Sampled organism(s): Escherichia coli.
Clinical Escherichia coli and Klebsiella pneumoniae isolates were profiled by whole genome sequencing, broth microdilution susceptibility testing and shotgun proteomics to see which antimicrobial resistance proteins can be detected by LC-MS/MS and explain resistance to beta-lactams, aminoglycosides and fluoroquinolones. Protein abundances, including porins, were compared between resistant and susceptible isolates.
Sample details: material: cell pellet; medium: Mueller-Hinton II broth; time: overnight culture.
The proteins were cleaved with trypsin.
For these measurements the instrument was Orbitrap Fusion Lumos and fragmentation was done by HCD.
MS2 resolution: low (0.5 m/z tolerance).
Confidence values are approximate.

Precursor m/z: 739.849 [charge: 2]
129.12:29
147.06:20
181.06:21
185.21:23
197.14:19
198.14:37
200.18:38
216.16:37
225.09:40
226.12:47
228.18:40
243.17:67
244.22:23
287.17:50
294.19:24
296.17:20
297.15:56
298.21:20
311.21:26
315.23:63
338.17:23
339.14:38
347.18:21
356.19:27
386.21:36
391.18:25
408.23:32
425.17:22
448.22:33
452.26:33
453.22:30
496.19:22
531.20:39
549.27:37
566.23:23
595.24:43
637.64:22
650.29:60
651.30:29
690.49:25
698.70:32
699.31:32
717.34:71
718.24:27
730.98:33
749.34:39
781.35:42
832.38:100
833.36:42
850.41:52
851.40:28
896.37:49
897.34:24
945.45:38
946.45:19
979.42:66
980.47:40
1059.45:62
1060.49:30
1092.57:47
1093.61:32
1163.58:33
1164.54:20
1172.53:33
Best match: QNLNIDSVSEM[Oxidation]RG, confident
Modifications: oxidation on M11; Molecular formula: C58H99N19O24S; Theoretical neutral mass: 1477.6831 Da; Protein match: NADH-quinone oxidoreductase subunit K (nuoK, P0AFE6); Protein positions: 88-100; Measured neutral mass: 1477.683 Da; Order not shown by the fragments: Q1-N2, N4-I5, S7-V8, S9-G13
Ions assigned:
129.12:29 none
147.06:20 none
181.06:21 none
185.21:23 none
197.14:19 none
198.14:37 none
200.18:38 none
216.16:37 none
225.09:40 b(2)-18
226.12:47 b(2)-17
228.18:40 none
243.17:67 b(2)
244.22:23 none
287.17:50 none
294.19:24 none
296.17:20 none
297.15:56 none
298.21:20 none
311.21:26 none
315.23:63 none
338.17:23 b(3)-18
339.14:38 b(3)-17
347.18:21 none
356.19:27 b(3)
386.21:36 none
391.18:25 y(7)^2
408.23:32 none
425.17:22 none
448.22:33 none
452.26:33 b(4)-18
453.22:30 none
496.19:22 y(9)-18^2
531.20:39 none
549.27:37 none
566.23:23 b(5)-17
595.24:43 y(5)
637.64:22 none
650.29:60 none
651.30:29 none
690.49:25 none
698.70:32 none
699.31:32 none
717.34:71 none
718.24:27 none
730.98:33 p-18^2
749.34:39 none
781.35:42 y(7)
832.38:100 none
833.36:42 none
850.41:52 none
851.40:28 none
896.37:49 y(8)
897.34:24 y(8) M+1
945.45:38 none
946.45:19 none
979.42:66 none
980.47:40 none
1059.45:62 none
1060.49:30 none
1092.57:47 none
1093.61:32 none
1163.58:33 none
1164.54:20 none
1172.53:33 none